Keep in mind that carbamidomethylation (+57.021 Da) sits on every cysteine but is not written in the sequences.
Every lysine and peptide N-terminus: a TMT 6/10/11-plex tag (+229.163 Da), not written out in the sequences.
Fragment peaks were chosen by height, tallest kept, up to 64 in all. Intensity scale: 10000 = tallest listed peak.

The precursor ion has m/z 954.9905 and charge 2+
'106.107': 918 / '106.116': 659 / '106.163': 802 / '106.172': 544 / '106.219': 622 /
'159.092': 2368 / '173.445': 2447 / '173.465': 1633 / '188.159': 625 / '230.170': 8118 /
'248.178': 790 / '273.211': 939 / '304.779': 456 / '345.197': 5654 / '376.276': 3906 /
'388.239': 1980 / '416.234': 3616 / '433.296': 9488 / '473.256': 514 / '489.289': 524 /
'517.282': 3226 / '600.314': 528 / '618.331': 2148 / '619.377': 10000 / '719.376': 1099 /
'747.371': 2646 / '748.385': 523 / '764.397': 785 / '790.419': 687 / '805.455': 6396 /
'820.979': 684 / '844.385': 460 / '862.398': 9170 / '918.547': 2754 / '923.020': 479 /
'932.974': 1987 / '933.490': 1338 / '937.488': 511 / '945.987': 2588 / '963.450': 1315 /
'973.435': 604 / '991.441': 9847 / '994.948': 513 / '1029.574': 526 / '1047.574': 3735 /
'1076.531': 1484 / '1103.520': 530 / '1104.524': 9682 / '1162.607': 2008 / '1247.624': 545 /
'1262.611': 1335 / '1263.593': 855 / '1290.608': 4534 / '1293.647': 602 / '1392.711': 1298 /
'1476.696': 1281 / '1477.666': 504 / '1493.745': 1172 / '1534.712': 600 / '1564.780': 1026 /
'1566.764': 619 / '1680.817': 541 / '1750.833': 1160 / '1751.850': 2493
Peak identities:
- y1 +K, 376.28
- y2 +G, 433.30
- y3 +W, 619.38
- y4 +W, 805.46
- y5 +L, 918.55
- y6 +E, 1047.57
- y7 +D, 1162.61
- y9 +TE, 1392.71
- y10 +T, 1493.75
- y11 +A, 1564.78
- b1 +D, 345.20
- b2 +A, 416.23
- b3 +T, 517.28
- b4 +T, 618.33
- b5 +E, 747.37
- b6 +D, 862.40
- b7 +E, 991.44
- b8 +L, 1104.52
- b9 +W, 1290.61
- b10 +W, 1476.70
- y6-H2O, 1029.57
- b4-H2O, 600.31
- b6-H2O, 844.39
- b7-H2O, 973.44
- a2, 388.24
- a3, 489.29
- a5, 719.38
- a7, 963.45
- a8, 1076.53
- a9, 1262.61
- prec-H2O++, 945.99
- Imm-W, 159.09
- intact tag, 230.17
Sequences that fit:
- DATTEDELWWGK	99%
Modified residues: only the fixed ones
Molecular formula: C81[13C]8H131N17[15N]2O27
Calculated mass: 1907.9671 Da
Precursor error: -0.3 ppm
Share of listed intensity explained: 81%
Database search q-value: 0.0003
Precursor neutral mass: 1907.966 Da

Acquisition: The sample was taken from Arabidopsis thaliana. The sample: material: seedling. The peptides result from digestion with trypsin. The measurements used Q Exactive as the mass spectrometer and HCD for fragmentation.